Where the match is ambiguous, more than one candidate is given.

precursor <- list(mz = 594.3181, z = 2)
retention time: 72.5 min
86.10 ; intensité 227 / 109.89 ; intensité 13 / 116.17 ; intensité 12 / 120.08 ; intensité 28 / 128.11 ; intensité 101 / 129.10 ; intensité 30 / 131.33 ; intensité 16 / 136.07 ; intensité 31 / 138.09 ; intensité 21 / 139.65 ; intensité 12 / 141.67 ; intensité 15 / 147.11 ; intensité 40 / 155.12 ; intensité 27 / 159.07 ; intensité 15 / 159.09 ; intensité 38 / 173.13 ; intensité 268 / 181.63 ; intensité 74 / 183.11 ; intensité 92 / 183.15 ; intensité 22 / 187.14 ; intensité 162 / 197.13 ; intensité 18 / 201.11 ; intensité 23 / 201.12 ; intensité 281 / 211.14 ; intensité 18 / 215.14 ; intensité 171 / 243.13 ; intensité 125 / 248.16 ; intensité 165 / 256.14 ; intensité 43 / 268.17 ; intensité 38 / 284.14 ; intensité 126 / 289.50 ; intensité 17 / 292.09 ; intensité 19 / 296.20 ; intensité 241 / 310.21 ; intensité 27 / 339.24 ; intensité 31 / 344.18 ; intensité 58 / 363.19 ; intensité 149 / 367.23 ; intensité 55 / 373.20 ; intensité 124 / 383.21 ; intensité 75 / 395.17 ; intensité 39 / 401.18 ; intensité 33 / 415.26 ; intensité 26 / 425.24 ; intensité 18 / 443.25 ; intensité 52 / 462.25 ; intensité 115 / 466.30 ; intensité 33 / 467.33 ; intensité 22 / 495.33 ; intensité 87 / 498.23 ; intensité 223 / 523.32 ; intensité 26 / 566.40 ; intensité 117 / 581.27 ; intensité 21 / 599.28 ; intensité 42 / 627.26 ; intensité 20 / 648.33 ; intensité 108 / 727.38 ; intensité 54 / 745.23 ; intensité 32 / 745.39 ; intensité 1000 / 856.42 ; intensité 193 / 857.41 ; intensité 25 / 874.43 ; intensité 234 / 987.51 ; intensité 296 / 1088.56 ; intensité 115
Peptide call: VTIEPWVDTK, 99%
Modified residues: none; Error: -1.5 ppm; Backbone bonds with an ion: 9 of 9; Protein: Protein TIC 214 (TIC214, P56785); Residues: 1357-1366; Stretches of unproven order: none
Peak identities: 745.39: y6 | 987.51: y8 | 201.12: b2 | 173.13: a2 | 296.20: b3-18 | 874.43: y7 | 86.10: immonium L/I | 498.23: int(PWVD) | 856.42: y7-18 | 215.14: int(TI) | 248.16: y2 | 187.14: int(TI-28) | 363.19: y3 | 284.14: int(PW) | 243.13: int(IE) | 373.20: y6(2+) | 462.25: y4 | 1088.56: y9 | 648.33: y5 | 183.11: b2-18 | 383.21: int(PWV) | 344.18: int(TIE) | 727.38: y6-18 | 443.25: b4 | 256.14: int(PW-28) | 599.28: int(PWVDT) | 147.11: y1 | 159.09: immonium W | 401.18: int(WVD) | 129.10: y1-18 | 857.41: y7-17 | 197.13: int(TI-18) | 425.24: b4-18

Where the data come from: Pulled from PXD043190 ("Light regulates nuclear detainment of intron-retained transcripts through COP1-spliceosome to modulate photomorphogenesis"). Taxon: Arabidopsis thaliana. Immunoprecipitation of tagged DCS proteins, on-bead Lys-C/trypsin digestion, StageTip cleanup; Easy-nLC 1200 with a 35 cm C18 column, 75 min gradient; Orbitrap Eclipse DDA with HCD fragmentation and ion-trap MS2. Sample details: genotype: DCS1 overexpression (YFP tag); treatment: immunoprecipitation bait DCS1 (YFP tag). Digested with trypsin. Ions fragmented via HCD.